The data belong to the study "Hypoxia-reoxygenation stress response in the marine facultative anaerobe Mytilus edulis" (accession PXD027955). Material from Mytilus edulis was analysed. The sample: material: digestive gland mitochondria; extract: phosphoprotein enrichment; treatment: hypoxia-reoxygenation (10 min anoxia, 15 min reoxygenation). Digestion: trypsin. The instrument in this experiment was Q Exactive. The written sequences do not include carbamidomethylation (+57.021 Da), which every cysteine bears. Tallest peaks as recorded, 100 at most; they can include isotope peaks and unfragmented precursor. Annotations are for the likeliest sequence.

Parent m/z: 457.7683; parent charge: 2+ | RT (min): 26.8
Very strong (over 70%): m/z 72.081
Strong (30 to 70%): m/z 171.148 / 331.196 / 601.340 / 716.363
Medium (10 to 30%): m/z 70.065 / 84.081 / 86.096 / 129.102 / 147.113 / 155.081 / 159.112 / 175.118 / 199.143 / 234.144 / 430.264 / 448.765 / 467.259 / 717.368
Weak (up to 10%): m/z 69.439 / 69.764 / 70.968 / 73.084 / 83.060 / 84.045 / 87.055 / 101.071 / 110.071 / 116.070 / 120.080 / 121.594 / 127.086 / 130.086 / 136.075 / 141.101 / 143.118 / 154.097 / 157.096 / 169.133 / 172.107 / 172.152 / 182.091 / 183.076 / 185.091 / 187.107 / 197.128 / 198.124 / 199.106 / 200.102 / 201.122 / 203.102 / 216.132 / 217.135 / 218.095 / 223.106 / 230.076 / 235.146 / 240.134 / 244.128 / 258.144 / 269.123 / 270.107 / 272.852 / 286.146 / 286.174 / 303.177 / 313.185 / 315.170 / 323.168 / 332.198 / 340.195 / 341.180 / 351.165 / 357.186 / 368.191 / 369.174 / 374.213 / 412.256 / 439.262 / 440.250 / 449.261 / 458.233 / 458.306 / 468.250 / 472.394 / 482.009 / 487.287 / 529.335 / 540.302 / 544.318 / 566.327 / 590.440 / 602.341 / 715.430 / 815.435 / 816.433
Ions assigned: 70.065 -> immonium P, 72.081 -> immonium V, 73.084 -> immonium V isotope, 84.045 -> immonium Q-NH3, 84.081 -> immonium K-NH3, 101.071 -> a1, 129.102 -> y1-H2O, 130.086 -> y1-NH3, 147.113 -> y1, 157.096 -> PS-CO internal, 159.112 -> SV-CO internal, 169.133 -> VP-CO internal, 171.148 -> VV-CO internal, 172.107 -> a2, 172.152 -> VV-CO internal isotope, 182.091 -> b2-H2O, 183.076 -> b2-NH3, 185.091 -> PS internal, 187.107 -> SV internal, 197.128 -> VP internal, 199.143 -> VV internal, 200.102 -> b2, 216.132 -> y2-H2O, 234.144 -> y2, 235.146 -> y2 isotope, 240.134 -> ASV-H2O internal, 258.144 -> ASV internal, 269.123 -> b3-H2O, 270.107 -> b3-NH3, 286.174 -> SVV internal, 313.185 -> y3-H2O, 331.196 -> y3, 332.198 -> y3 isotope, 368.191 -> b4-H2O, 369.174 -> b4-NH3, 412.256 -> y4-H2O, 430.264 -> y4, 448.765 -> precursor-H2O²⁺, 467.259 -> b5-H2O, 529.335 -> y5, 566.327 -> b6-H2O, 715.430 -> y7
Best candidate: QASVVVPSK - 99%
Mods: none | Elemental formula: C40H71N11O13 | Monoisotopic mass: 913.5233 Da | Precursor mass error: -1.3 ppm | Bond coverage: 6 of 8 | Species: Mytilus edulis | Observed mass: 913.522 Da | Stretches of unproven order: Q1-A2, S3-V4